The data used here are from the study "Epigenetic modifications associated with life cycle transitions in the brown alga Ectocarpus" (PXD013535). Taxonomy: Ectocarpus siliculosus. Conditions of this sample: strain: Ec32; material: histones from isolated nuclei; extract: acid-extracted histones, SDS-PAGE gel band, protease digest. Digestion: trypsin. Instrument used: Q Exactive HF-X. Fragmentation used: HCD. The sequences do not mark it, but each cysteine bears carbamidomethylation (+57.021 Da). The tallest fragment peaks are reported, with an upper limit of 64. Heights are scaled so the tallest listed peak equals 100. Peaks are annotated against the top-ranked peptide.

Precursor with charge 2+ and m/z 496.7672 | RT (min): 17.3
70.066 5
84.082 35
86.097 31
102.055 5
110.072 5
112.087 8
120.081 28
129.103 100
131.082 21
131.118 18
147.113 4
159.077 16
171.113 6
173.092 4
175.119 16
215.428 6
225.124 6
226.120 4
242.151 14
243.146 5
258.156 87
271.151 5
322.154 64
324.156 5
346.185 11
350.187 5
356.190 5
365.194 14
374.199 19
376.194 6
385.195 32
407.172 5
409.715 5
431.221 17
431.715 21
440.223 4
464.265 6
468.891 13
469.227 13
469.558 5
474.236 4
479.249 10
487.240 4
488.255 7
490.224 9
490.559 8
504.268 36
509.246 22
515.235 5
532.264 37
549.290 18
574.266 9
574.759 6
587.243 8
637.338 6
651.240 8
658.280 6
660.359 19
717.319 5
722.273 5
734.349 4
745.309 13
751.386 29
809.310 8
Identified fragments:
175.119  y1 +R
346.185  y3 +GN
509.246  y4 +Y
637.338  y5 +K
751.386  y6 +N
376.194  y6(2+)
440.223  y7(2+) +Q
242.151  b2 +LQ
356.190  b3 +N
409.715  b7(2+)
271.151  y2-18
734.349  y6-17
431.715  y7-17(2+)
225.124  b2-17
488.255  precursor-17(2+)
84.082  K-17 immonium
86.097  L/I immonium
112.087  R-17 immonium
Candidate: LQNKYGNR, near certain, 99%
Theoretical neutral mass: 991.5199 Da
Precursor mass error: -0.1 ppm
Share of listed intensity explained: 24%
Backbone bonds with an ion: 6 of 7
Source protein: Thylakoid lumen 15.0 kDa protein (oec?, D8LD75)
Taxon: Ectocarpus siliculosus
Neutral mass: 991.520 Da
Stretches of unproven order: G6-N7